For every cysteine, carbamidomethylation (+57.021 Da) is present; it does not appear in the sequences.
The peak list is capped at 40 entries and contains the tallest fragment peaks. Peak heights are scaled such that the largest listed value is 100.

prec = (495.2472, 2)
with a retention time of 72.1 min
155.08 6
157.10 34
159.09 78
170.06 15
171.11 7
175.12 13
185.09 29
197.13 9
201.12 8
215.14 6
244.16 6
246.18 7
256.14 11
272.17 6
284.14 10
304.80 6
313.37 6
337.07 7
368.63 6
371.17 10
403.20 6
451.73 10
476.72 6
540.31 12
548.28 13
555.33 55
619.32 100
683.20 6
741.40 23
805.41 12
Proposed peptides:
1. SPWPSM[Oxidation]LR - 98%
Modified residues: oxidation on M6; Elemental formula: C44H68N12O12S; Calculated monoisotopic mass: 988.4800 Da; Explained intensity: 75%; Backbone bonds with an ion: 4 of 7; Taxon: Aquifex aeolicus; Observed mass: 988.480 Da
Assigned peaks:
157.10 → a2
159.09 → imm W
175.12 → y1
185.09 → b2
256.14 → int PW-CO
284.14 → int PW
371.17 → b3
403.20 → y6++
451.73 → y7++
555.33 → y5-CH4SO
619.32 → y5
741.40 → y6-CH4SO
805.41 → y6

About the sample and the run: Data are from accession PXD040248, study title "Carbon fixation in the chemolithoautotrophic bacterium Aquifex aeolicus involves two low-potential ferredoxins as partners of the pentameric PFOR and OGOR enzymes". Sample origin: Aquifex aeolicus. The peptides come from proteins digested with trypsin. Mass spectrometer: Q Exactive. Fragmentation method: HCD.